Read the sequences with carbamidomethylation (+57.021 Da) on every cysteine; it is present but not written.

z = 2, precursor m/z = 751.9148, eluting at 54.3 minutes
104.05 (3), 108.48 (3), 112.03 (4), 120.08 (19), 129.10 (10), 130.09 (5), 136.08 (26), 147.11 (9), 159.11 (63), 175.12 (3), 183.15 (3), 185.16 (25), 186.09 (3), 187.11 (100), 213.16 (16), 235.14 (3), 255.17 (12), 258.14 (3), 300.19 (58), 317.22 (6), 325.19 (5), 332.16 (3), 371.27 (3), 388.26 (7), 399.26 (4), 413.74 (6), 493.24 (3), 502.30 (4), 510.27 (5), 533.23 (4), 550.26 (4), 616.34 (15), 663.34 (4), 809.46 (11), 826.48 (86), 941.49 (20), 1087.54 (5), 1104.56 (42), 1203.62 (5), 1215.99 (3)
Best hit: SVLVYDPLNNAGLK
How sure: 0.99
Calculated monoisotopic mass: 1501.8140 Da | Share of listed intensity explained: 88% | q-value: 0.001 | Source protein: Glycine reductase complex protein GrdC (grdC, S6A7X5) | Location: 348-361 | Precursor neutral mass: 1501.815 Da | Peptide ends: one end was not made by the enzyme | Order not fixed by the main ion series: S1-V2, P7-L8, G12-L13
Ion assignments: b2 187.11, y8 826.48, a2 159.11, b3 300.19, y10 1104.56, imm. Y 136.08, int VL-CO 185.16, y9 941.49, int VL 213.16, y6 616.34, y8-NH3 809.46, y1-H2O 129.10, y1 147.11, y4 388.26, y3 317.22, y8++ 413.74, y1-NH3 130.09, int PLNNA 510.27, y10-NH3 1087.54, y11 1203.62, int PLN 325.19, y5 502.30, b4 399.26, int NA 186.09, a4 371.27

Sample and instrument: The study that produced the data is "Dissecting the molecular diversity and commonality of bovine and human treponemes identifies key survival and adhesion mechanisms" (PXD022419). Sample conditions: organism: Treponema pedis; material: cell pellet. Digestion: trypsin. Spectrometer: Q Exactive.